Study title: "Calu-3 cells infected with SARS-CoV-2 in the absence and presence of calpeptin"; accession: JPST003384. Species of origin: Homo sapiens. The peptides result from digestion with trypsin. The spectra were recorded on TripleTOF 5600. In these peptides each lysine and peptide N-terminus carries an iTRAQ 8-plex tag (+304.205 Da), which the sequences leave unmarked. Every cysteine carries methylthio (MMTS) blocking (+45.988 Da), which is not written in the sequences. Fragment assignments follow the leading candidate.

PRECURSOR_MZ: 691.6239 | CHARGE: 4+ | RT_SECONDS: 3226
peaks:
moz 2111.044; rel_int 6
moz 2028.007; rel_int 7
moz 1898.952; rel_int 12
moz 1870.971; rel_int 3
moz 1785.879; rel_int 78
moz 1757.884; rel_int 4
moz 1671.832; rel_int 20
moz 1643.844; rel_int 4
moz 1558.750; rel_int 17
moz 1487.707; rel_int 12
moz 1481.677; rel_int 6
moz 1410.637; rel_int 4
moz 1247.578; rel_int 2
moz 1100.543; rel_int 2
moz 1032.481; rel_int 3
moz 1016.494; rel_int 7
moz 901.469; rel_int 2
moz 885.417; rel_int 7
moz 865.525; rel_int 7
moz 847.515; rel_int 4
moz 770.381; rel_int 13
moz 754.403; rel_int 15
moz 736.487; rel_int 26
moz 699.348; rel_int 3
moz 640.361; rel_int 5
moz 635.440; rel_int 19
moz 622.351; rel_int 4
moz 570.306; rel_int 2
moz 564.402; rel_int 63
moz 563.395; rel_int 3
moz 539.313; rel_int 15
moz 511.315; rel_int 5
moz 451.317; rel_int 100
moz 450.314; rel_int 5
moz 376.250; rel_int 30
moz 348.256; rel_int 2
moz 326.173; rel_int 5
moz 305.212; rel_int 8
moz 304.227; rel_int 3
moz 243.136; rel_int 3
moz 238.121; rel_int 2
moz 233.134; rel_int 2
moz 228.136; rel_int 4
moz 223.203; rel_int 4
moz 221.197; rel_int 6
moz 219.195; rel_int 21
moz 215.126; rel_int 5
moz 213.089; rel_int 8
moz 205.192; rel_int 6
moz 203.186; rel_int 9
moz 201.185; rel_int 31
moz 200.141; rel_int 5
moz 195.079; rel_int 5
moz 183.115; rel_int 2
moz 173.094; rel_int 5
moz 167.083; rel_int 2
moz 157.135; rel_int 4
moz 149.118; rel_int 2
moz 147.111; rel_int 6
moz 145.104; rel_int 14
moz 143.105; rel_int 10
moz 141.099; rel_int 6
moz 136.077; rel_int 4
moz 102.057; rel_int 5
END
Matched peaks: 136.077 -> Y immonium, 228.136 -> internal LN, 243.136 -> internal IE, 305.212 -> cleaved tag, 348.256 -> a(1), 376.250 -> b(1), 451.317 -> y(1), 511.315 -> a(2), 539.313 -> b(2), 564.402 -> y(2), 622.351 -> b(3)-H2O, 635.440 -> y(3), 640.361 -> b(3), 736.487 -> y(4), 754.403 -> b(4), 847.515 -> y(5)-H2O, 865.525 -> y(5), 901.469 -> b(5), 1016.494 -> b(6), 1100.543 -> b(17)++, 1487.707 -> b(10), 1558.750 -> b(11), 1671.832 -> b(12), 1757.884 -> a(13), 1785.879 -> b(13), 1870.971 -> a(14), 1898.952 -> b(14), 2028.007 -> b(15), 2111.044 -> b(16)-H2O
Possible identities: {"AYTNFDAERDALNIETAIK": "high"}
Molecular formula: C108[13C]14H195N31[15N]2O39
Error: -1.3 ppm
Intensity explained: 69%
Cleavages seen: 15 of 18
Residues whose order the peaks leave open: A7-D10